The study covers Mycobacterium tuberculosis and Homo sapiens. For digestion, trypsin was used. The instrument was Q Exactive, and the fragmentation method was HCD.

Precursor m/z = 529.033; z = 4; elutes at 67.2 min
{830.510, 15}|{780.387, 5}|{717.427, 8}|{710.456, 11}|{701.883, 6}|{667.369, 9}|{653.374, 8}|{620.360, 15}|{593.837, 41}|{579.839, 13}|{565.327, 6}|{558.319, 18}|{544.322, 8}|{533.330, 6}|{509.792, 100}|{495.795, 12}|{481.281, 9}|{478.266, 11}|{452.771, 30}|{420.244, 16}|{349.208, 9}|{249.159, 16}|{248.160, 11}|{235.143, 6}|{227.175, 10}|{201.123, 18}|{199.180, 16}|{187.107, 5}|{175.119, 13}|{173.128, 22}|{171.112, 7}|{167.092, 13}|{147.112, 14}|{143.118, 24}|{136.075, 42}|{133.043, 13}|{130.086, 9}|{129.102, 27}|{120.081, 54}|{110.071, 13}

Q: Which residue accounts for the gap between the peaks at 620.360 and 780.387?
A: The two peaks differ by 160.027; this matches cysteine (C) with carbamidomethylation, residue mass 160.031.

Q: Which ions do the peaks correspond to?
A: 147.112 y1 | 248.160 y2 | 349.208 y3 | 420.244 y4 | 533.330 y5 | 620.360 y6 | 780.387 y7 | 710.456 b6 | 452.771 b7^2+ | 509.792 b8^2+ | 558.319 b9^2+ | 593.837 b10^2+ | 667.369 b11^2+ | 129.102 y1-18 | 130.086 y1-17 | 120.081 b2-17^2+ | 173.128 internal SL-28 | 199.180 internal LL-28 | 201.123 internal SL | 227.175 internal LL | 110.071 imm. H | 133.043 imm. C(cam)

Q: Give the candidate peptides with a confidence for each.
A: {"VRVELLH(+57.02)NPAFC(+57.02)SLATTK": 0.85, "another sequence or form": 0.15}

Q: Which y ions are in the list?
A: y1, y2, y3, y4, y5, y6 and y7.

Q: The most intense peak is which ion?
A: The ion observed at m/z 509.792 is b8^2+. It represents the first 8 residues (VRVELLHN), charge 2+.

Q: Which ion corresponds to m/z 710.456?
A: The identity of the m/z 710.456 peak is b6: the first 6 residues (VRVELL), charge 1+.